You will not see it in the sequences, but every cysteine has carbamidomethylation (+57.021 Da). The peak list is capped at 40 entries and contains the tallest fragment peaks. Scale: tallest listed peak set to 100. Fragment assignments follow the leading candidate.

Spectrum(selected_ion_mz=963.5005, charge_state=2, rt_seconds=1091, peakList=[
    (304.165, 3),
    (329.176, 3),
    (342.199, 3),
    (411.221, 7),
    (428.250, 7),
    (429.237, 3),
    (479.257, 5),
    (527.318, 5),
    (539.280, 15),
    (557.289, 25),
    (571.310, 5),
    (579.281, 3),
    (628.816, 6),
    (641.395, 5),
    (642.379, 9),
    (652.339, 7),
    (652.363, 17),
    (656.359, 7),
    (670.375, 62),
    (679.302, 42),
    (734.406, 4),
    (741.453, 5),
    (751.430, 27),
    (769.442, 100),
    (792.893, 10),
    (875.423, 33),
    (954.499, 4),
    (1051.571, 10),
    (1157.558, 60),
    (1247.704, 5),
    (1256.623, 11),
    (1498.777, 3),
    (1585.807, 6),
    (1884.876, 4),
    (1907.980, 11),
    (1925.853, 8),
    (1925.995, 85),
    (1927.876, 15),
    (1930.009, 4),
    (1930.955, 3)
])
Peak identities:
304.165 → y2
342.199 → b3
411.221 → b4-H2O
428.250 → LVSQ internal
429.237 → b4
479.257 → PGQPV internal
539.280 → b5-H2O
557.289 → b5
579.281 → y10^2
628.816 → y11^2
642.379 → a6
652.363 → b6-H2O
670.375 → b6
679.302 → y5
741.453 → a7
751.430 → b7-H2O
769.442 → b7
792.893 → y14^2
875.423 → y7
954.499 → precursor-H2O^2
1051.571 → b10
1157.558 → y10
1247.704 → b12
1256.623 → y11
1925.995 → precursor
Hits:
1) ELVSQIVPGQPVPYDER (prob. 0.99)
Modifications: none
Calculated mass: 1924.9894 Da
Precursor error: -1.6 ppm
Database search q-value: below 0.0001
Protein match: Uncharacterized protein (Amuc_0476, B2UNU4)
Position in protein: 124-140
Organism: Akkermansia muciniphila
Stretches of unproven order: E1-V3, P8-Q10, P11-V12, P13-D15, E16-R17

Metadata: The sample was taken from Akkermansia muciniphila ATCC BAA-835. The sample: strain: ATCC BAA-835; treatment: monoculture; medium: BHI base medium; material: cell pellet; time: 24 h. Digestion of the proteins employed trypsin. Acquired on timsTOF Pro.